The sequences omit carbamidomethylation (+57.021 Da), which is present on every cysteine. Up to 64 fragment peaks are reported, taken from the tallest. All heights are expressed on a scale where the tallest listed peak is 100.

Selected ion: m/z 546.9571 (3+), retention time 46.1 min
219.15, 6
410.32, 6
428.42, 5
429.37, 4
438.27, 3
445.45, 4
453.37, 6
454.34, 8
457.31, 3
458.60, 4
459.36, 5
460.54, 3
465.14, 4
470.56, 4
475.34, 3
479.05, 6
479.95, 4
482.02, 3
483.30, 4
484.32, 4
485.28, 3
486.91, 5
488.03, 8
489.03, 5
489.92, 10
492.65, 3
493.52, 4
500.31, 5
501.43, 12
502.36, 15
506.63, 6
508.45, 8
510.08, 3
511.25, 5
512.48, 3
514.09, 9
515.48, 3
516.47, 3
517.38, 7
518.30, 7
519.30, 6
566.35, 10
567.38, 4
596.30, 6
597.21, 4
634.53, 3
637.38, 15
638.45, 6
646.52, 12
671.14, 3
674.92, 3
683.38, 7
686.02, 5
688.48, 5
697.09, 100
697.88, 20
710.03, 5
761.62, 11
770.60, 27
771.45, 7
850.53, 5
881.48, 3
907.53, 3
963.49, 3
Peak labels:
697.09  y11^2
770.60  y12^2
637.38  y5
646.52  y10^2
761.62  y12-18^2
566.35  y4
514.09  y12^3
453.37  y3
219.15  a2
638.45  y5 iso1
567.38  y4 iso1
Candidate peptides:
1. VFTTRPYHALFMR (99%)
Modifications: none | Chemical formula: C77H115N21O17S | Calculated monoisotopic mass: 1637.8501 Da | Precursor error: -0.4 ppm | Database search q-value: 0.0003 | Measured neutral mass: 1637.849 Da

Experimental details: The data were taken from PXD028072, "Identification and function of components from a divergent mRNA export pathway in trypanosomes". Sample: Trypanosoma cruzi Dm28c. Conditions of this sample: strain: Dm28c; genotype: wild type. Digestion protease: trypsin. The instrument in this experiment was LTQ Orbitrap XL ETD. Fragment tolerance: 0.5 m/z.